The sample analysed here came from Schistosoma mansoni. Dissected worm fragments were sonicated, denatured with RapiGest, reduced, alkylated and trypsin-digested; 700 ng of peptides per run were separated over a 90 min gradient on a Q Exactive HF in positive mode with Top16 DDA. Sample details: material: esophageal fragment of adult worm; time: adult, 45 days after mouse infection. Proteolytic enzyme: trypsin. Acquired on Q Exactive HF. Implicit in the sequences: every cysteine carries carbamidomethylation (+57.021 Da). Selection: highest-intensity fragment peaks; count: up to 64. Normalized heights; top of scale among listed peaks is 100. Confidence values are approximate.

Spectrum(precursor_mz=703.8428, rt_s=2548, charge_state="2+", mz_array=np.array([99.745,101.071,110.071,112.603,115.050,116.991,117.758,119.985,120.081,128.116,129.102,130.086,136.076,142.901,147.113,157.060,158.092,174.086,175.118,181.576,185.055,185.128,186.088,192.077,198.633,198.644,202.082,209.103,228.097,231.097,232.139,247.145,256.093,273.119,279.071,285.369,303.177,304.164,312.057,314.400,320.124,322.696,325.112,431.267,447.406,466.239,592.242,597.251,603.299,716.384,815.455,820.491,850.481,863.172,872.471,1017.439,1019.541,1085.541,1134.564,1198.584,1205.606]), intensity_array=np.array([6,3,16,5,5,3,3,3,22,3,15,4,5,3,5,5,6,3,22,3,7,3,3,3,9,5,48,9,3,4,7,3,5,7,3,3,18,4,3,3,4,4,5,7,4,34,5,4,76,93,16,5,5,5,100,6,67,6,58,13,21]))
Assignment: SNADFGVIHYAGR [almost certain, 99%]
Modified residues: none
Elemental formula: C62H91N19O19
Calculated mass: 1405.6739 Da
Matched intensity: 78%
Order not fixed by the main ion series: S1-N2
Matched peaks: [(110.071, "imm(H)"), (120.081, "imm(F)"), (136.076, "imm(Y)"), (158.092, "y1-NH3"), (174.086, "a2"), (175.118, "y1"), (185.055, "b2-NH3"), (186.088, "internal NA"), (202.082, "b2"), (232.139, "y2"), (256.093, "b3-NH3"), (273.119, "b3"), (303.177, "y3"), (304.164, "internal FGV"), (320.124, "internal DFG"), (466.239, "y4"), (603.299, "y5"), (716.384, "y6"), (815.455, "y7"), (872.471, "y8"), (1019.541, "y9"), (1134.564, "y10"), (1205.606, "y11")]